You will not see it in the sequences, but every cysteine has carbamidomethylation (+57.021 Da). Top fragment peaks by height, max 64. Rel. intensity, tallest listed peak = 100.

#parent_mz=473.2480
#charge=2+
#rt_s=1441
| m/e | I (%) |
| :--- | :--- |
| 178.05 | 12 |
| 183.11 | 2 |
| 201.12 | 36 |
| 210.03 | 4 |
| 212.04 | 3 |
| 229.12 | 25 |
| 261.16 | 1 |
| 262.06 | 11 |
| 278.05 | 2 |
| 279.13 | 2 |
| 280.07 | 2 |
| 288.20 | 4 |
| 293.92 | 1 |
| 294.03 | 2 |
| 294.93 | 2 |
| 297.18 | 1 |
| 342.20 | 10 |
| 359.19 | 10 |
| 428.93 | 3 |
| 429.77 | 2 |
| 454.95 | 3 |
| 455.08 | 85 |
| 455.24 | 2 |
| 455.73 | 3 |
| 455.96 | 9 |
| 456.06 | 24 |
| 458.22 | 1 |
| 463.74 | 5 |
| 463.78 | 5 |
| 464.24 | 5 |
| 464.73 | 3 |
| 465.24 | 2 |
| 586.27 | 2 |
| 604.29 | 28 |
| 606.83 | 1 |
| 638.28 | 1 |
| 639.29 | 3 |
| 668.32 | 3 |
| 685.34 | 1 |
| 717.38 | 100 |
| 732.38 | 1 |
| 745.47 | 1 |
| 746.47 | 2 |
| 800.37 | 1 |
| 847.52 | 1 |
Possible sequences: {"DIIEDVNK": "fairly confident"}
Chemical formula: C40H68N10O16
Monoisotopic mass: 944.4815 Da
Mass error: -0.0 ppm
Bond coverage: 4 of 7
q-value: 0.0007
Residues the ladder does not order: D1-I2, E4-D5, N7-K8
Fragment matches: 717.38: y6+, 201.12: a2+, 604.29: y5+, 229.12: b2+, 342.20: b3+, 359.19: y6++, 464.24: p-H2O++, 586.27: b5+, 261.16: y2+, 685.34: b6+, 458.22: y4-NH3+

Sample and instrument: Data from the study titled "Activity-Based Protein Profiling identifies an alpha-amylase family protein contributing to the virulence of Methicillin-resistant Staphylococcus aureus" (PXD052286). Sample from Staphylococcus aureus. Sample conditions: strain: USA300 JE2; material: cells; medium: tryptic soy agar with 100 mM MgCl2; time: 24 h growth; extract: streptavidin enrichment of probe-labelled proteins. The protease here was trypsin. The instrument was LTQ Orbitrap, and the fragmentation method was CID.